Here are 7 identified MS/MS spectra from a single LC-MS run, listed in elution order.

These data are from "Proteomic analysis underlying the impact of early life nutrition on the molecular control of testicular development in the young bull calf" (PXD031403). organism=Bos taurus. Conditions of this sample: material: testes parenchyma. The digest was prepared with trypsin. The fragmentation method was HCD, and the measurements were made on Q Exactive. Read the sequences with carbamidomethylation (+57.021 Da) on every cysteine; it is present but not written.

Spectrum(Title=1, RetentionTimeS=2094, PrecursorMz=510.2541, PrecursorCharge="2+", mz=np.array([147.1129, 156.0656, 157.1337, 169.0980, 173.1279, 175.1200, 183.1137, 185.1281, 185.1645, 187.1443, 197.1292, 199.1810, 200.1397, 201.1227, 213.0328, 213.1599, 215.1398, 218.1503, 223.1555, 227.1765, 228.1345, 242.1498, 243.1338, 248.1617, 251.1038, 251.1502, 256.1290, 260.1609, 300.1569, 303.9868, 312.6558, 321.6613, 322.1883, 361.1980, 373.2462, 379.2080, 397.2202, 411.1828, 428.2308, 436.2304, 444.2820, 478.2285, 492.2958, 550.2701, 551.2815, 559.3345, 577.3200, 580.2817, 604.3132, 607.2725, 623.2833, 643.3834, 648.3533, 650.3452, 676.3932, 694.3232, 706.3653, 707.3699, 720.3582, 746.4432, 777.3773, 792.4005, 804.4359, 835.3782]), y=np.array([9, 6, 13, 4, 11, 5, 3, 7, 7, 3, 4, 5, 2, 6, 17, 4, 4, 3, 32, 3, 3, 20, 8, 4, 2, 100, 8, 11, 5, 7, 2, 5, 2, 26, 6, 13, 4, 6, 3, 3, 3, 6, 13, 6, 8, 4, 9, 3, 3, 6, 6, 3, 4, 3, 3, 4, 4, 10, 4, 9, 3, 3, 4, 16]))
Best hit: ALDLESESR
How sure: 90%
PTMs: none
Share of listed intensity explained: 12%
Bond coverage: 5 of 8
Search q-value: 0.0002
Marked peaks:
* 835.3782 = y7+
* 157.1337 = a2+
* 185.1281 = b2+
* 478.2285 = y4+
* 607.2725 = y5+
* 175.1200 = y1+
* 300.1569 = b3+
* 720.3582 = y6+

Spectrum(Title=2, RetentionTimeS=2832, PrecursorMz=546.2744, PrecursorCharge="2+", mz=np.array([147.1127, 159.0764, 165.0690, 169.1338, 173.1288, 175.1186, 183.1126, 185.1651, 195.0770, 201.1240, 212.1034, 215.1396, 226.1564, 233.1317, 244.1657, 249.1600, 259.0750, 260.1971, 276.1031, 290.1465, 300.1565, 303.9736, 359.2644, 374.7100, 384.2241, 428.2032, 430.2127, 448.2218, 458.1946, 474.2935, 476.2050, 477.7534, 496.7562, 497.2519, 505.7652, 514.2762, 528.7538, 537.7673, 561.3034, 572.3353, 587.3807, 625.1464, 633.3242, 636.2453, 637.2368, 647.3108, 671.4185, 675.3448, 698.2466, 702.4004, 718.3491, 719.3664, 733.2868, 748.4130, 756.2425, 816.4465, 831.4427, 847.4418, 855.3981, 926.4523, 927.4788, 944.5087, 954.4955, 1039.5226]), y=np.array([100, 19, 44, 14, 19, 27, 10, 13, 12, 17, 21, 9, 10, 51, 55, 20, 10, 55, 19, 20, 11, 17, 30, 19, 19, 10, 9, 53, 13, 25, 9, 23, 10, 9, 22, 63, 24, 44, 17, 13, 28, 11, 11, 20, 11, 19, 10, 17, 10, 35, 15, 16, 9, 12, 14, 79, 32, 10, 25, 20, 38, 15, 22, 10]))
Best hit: M[Oxidation]QNDLDVLK
How sure: 99%
PTMs: oxidation on M1
Share of listed intensity explained: 39%
Bond coverage: 8 of 8
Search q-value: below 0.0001
Marked peaks:
* 147.1127 = y1+
* 816.4465 = y7+
* 514.2762 = prec-CH4SO++
* 260.1971 = y2+
* 537.7673 = prec-NH3++
* 927.4788 = y8-NH3+
* 702.4004 = y6+
* 359.2644 = y3+
* 587.3807 = y5+
* 474.2935 = y4+
* 212.1034 = b2-CH4SO+
* 276.1031 = b2+
* 944.5087 = y8+
* 259.0750 = b2-NH3+
* 733.2868 = b6+

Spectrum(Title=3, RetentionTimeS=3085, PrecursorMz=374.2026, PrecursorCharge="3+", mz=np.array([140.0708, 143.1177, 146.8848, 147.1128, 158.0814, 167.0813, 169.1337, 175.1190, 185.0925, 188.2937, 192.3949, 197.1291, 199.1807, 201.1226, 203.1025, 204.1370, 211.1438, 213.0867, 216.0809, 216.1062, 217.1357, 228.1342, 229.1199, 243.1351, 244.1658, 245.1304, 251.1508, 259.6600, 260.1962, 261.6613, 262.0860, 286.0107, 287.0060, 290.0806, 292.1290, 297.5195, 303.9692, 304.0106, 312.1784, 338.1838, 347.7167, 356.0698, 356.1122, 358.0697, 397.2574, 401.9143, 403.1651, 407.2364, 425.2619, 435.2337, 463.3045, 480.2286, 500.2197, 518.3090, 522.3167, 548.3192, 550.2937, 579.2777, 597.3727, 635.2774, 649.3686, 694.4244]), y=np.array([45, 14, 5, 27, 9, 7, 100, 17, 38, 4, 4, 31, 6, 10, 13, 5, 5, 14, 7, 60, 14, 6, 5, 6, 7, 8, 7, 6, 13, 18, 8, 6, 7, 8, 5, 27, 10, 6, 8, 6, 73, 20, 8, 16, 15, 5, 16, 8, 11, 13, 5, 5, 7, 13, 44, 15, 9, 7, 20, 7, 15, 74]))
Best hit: CELPVPLHR
How sure: 90%
PTMs: only the fixed ones
Share of listed intensity explained: 13%
Bond coverage: 7 of 8
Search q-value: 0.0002
Marked peaks:
* 522.3167 = y4+
* 261.6613 = y4++
* 175.1190 = y1+
* 403.1651 = b3+
* 425.2619 = y3+
* 290.0806 = b2+
* 262.0860 = a2+
* 312.1784 = y2+
* 500.2197 = b4+

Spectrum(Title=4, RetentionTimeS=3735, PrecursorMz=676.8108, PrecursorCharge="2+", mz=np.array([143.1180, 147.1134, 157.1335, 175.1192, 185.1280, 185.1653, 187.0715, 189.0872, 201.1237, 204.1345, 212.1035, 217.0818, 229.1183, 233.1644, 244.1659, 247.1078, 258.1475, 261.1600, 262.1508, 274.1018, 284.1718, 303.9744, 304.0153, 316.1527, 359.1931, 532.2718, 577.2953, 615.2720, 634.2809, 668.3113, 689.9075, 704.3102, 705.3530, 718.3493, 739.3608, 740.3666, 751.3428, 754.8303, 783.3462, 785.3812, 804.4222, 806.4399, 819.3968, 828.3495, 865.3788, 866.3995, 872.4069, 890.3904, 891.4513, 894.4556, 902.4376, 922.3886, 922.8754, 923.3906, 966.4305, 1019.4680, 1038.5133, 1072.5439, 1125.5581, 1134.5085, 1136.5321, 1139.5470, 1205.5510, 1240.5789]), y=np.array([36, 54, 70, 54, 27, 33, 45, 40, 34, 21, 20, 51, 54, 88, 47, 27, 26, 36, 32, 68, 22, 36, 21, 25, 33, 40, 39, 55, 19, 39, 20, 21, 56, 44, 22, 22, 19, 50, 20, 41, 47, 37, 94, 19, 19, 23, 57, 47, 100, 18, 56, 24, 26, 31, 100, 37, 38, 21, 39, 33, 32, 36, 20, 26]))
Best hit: SEGIM[Oxidation]TWELDR
How sure: 99%
PTMs: oxidation on M5
Share of listed intensity explained: 24%
Bond coverage: 7 of 10
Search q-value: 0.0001
Marked peaks:
* 966.4305 = y7+
* 819.3968 = y6+
* 274.1018 = b3+
* 902.4376 = y7-CH4SO+
* 175.1192 = y1+
* 217.0818 = b2+
* 718.3493 = y5+
* 532.2718 = y4+
* 189.0872 = a2+
* 1136.5321 = y9+
* 1072.5439 = y9-CH4SO+
Probable co-eluting peptide: IDSFSVQSLDSR, charge 2, m/z 677.34; its peaks: b2+ 229.1183, y2+ 262.1508, y5+ 577.2953, y6+ 705.3530, y7+ 804.4222, y8+ 891.4513, y9+ 1038.5133, y11+ 1240.5789

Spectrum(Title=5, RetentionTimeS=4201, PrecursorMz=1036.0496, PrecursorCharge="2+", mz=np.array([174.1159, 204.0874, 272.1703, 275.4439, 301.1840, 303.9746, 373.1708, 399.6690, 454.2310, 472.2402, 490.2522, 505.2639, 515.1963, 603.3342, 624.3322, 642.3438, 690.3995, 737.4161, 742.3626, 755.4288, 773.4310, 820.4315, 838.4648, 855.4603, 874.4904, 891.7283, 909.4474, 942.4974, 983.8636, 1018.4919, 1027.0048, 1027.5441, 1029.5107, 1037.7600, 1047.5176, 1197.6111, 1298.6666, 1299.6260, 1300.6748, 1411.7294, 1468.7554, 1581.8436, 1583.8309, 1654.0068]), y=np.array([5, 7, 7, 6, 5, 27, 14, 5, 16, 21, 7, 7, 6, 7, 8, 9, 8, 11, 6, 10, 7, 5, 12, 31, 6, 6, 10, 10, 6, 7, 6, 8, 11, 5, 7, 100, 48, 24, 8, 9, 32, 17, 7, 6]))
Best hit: STTTVLGLTPASSPGPVTDAAK
How sure: 90%
PTMs: none
Share of listed intensity explained: 61%
Bond coverage: 9 of 21
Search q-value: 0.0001
Marked peaks:
* 1197.6111 = y13+
* 1298.6666 = y14+
* 1468.7554 = y16+
* 855.4603 = y9+
* 472.2402 = b5-H2O+
* 1581.8436 = y17+
* 373.1708 = b4-H2O+
* 1029.5107 = y11+
* 942.4974 = y10+
* 755.4288 = b8-H2O+
* 642.3438 = b7-H2O+
* 1411.7294 = y15+
* 1027.5441 = prec-NH3++
* 490.2522 = b5+
* 603.3342 = b6+
* 505.2639 = y5+
* 773.4310 = b8+
* 874.4904 = b9+

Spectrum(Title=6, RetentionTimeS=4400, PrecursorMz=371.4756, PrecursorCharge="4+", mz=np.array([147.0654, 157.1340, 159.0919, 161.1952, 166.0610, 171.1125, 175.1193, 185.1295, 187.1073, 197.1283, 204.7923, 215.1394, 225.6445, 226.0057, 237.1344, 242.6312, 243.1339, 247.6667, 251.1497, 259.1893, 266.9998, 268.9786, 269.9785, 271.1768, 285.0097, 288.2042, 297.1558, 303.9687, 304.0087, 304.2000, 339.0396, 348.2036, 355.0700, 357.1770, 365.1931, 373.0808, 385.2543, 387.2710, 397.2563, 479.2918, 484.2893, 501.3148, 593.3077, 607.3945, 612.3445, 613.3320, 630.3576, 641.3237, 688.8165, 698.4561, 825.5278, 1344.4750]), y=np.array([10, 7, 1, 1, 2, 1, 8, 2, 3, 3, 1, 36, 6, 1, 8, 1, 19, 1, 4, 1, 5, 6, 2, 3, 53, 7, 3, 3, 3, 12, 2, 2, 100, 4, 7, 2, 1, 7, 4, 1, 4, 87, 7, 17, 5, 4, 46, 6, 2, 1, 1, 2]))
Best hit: VHQLDVAIPLHLK
How sure: 90%
PTMs: none
Share of listed intensity explained: 12%
Bond coverage: 6 of 12
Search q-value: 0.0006
Marked peaks:
* 607.3945 = y5+
* 304.2000 = y5++
* 237.1344 = b2+
* 593.3077 = b5+
* 365.1931 = b3+
* 612.3445 = b11++
* 397.2563 = y3+
* 297.1558 = b5++

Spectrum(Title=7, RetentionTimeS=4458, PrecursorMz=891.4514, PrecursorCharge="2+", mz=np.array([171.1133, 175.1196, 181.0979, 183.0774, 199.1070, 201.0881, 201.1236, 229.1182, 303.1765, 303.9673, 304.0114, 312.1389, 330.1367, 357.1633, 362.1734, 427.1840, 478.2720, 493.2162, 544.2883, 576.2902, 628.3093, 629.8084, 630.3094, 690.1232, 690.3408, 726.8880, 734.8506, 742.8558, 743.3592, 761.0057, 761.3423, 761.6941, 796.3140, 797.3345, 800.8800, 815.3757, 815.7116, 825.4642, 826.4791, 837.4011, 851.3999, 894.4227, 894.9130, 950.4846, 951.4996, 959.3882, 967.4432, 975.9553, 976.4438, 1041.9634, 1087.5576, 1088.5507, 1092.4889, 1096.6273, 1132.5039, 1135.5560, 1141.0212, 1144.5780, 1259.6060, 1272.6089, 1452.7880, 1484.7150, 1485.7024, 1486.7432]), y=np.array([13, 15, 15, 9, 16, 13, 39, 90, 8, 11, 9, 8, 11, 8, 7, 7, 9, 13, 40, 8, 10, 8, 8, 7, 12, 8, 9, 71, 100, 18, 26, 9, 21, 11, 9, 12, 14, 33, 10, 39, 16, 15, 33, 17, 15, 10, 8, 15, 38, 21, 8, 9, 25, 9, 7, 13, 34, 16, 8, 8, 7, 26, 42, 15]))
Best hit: [Acetyl]-SAEPVCSALPAIPYHK
How sure: 90%
PTMs: acetylation on the N-terminus
Share of listed intensity explained: 11%
Bond coverage: 6 of 15
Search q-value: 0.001
Marked peaks:
* 544.2883 = y4+
* 825.4642 = y7+
* 201.0881 = b2+
* 1096.6273 = y10+
* 183.0774 = b2-H2O+
* 726.8880 = y13++
* 427.1840 = b4+
* 1452.7880 = y13+
Probable co-eluting peptide: VEYPTMYSTDPENGHIFNCIQR, charge 3, m/z 891.07; its peaks: y1+ 175.1196, b2+ 229.1182, y2+ 303.1765, y4+ 576.2902, y5+ 690.3408, y6+ 837.4011, y7+ 950.4846, y8+ 1087.5576, y9+ 1144.5780, y12+ 1484.7150